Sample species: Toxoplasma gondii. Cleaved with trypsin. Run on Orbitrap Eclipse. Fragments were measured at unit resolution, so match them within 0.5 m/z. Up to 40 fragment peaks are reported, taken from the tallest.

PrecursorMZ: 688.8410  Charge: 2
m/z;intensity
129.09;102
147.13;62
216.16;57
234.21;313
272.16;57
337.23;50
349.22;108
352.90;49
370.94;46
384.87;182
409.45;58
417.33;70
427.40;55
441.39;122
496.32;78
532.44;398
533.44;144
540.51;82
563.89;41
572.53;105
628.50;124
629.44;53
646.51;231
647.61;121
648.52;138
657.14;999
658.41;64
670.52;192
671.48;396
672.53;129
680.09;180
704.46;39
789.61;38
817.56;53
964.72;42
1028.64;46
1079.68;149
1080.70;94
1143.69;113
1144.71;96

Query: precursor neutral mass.
Taking the proton mass 1.00728 off the m/z and then multiplying by 2 gives 1375.667 Da.

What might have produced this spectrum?
RAHM(+15.99)QQLFDSK
Conf.: high, 99%

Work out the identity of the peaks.
y(2) = 234.21; b(6)++ = 384.87; p-H2O++ = 680.09; b(7)++ = 441.39; b(9) = 1143.69; y(3) = 349.22; b(9)++ = 572.53; a(1) or y(1)-H2O = 129.09; b(9) isotope = 1144.71; y(4) = 496.32; y(1) = 147.13; y(2)-H2O = 216.16; a(3) = 337.23; b(8) = 1028.64

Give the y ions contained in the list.
y1, y2, y3 and y4.

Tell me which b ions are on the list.
b6, b7, b8 and b9.

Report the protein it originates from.
60S ribosomal protein L18a (RPL18A, A0A125YSP5), residues 143 to 153.

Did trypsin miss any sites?
1, namely after R1.